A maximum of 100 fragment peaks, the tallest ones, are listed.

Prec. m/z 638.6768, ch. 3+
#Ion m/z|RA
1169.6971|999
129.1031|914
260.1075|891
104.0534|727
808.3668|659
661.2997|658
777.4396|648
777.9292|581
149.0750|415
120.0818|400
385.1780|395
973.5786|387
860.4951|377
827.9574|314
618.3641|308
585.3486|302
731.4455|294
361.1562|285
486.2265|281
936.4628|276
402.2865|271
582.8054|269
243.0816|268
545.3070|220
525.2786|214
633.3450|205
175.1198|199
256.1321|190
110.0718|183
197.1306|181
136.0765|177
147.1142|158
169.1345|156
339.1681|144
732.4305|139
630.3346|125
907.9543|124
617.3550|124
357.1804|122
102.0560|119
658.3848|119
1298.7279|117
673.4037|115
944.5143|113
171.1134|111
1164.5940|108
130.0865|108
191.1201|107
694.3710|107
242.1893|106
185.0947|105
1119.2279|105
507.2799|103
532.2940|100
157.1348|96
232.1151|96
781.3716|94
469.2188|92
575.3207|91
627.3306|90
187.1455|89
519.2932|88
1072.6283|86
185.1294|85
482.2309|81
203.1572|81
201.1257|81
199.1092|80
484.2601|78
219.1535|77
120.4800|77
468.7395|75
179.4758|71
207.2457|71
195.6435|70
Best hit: MQTPSAEPVLELTDVRK, 99%
PTMs: none
Molecular formula: C82H140N22O28S
Share of listed intensity explained: 48%
Backbone bonds with an ion: 11 of 16
From protein: ABC transporter (C3Y92_01235, A0A4P6HGR3)
Location: 1-17
Measured neutral mass: 1913.009 Da
Fragment annotation: y1 (147.1142) | y3 (402.2865) | y5 (618.3641) | y6 (731.4455) | y7 (860.4951) | y8 (973.5786) | y9 (1072.6283) | y10 (1169.6971) | y10++ (585.3486) | y11 (1298.7279) | y14++ (777.4396) | y15++ (827.9574) | b2 (260.1075) | b3 (361.1562) | y1-H2O (129.1031) | y1-NH3 (130.0865) | b2-NH3 (243.0816) | a2 (232.1151) | internal PSA (256.1321) | internal TPSA (357.1804) | internal PSAEP (482.2309) | immonium E (102.0560) | immonium M (104.0534)

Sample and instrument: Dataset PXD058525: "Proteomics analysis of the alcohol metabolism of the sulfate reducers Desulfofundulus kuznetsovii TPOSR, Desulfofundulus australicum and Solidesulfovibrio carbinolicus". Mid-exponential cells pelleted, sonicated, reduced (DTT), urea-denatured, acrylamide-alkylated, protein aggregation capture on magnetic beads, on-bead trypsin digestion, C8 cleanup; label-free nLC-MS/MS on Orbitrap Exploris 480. Sample details: material: cells; genotype: wild type; treatment: electron donor: ethanol; dose: 20 mM; medium: sulfate basal medium with cobalt and vitamin B12; time: mid-exponential phase. The sample was digested using trypsin. These are HCD spectra acquired on Orbitrap Exploris 480.